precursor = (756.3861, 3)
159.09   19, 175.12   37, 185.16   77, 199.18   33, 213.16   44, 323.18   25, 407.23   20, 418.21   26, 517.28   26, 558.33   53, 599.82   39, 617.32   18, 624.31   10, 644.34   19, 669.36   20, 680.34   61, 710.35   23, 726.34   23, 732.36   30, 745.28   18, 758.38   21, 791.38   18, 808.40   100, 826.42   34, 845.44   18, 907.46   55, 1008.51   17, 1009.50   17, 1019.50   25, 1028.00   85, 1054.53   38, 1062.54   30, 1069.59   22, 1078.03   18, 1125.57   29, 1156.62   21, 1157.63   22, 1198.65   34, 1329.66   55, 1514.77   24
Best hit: IVGC(cam)SVHK(cam)GFAFVQYVNER
Assignment confidence: moderate, 65%
Other possibilities: IVGC(cam)SVH(cam)KGFAFVQYVNER - very weak, 10%
Neutral mass: 2266.136 Da
Ion assignments under the best match:
ion	m/z
y1	175.12
a2	185.16
b2	213.16
internal HK(cam)	323.18
y3	418.21
y4	517.28
y5	680.34
y6-NH3	791.38
y6	808.40
y13++	826.42
y7	907.46
y17++	1028.00
y8	1054.53
y9	1125.57
y11	1329.66
y12	1514.77

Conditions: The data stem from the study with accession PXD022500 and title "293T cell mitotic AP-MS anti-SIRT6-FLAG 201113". Material from Homo sapiens was analysed. Conditions of this sample: strain: HEK293T; material: cells; treatment: paclitaxel (mitotic arrest); time: mitosis; medium: DMEM with 10% fetal bovine serum; extract: anti-FLAG immunoprecipitation, in-gel digest. The peptides come from proteins digested with trypsin. Recorded with HCD fragmentation (instrument: Q Exactive HF).